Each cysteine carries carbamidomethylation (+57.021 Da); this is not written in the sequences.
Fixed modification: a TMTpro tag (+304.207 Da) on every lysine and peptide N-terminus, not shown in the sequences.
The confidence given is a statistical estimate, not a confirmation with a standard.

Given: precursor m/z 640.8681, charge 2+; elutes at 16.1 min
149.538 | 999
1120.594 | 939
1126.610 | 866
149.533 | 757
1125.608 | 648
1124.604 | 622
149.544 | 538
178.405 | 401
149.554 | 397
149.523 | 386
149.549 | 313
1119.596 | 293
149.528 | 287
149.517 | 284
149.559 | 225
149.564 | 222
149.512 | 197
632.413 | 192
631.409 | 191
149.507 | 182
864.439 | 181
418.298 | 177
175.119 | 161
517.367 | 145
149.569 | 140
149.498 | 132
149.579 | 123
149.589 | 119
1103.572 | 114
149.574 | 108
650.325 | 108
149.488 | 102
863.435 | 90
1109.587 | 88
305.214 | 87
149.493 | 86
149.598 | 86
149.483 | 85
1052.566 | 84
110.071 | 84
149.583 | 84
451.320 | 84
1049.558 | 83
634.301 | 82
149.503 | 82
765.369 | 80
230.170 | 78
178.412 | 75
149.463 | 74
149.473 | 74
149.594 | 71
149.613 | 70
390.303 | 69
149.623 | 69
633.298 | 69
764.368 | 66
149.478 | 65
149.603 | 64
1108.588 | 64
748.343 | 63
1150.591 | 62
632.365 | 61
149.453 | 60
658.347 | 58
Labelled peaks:
631.409: b3+
418.298: b1+
175.119: y1+
517.367: b2+
650.325: y5+
863.435: y7+
305.214: tag ion
390.303: a1+
633.298: y5-NH3+
764.368: y6+
Proposed sequence: LVNPSQYR
Confidence in the match: 90%
Runners-up: none
Formula: C51[13C]7H94N14[15N]2O16 | Theoretical neutral mass: 1279.7209 Da | Mass error: +0.6 ppm | Matched intensity: 9% | Bond coverage: 4 of 7 | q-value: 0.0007 | Source protein: GTP-binding protein 2 (GTPBP2, Q9BX10) | Location: 74-81 | Taxon: Homo sapiens | Measured neutral mass: 1279.722 Da

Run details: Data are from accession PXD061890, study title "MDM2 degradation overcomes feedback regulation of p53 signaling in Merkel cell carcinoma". The specimen is from Homo sapiens. Peptides were generated by digestion with trypsin. Tandem mass spectra were obtained on Orbitrap Fusion Lumos by means of HCD fragmentation.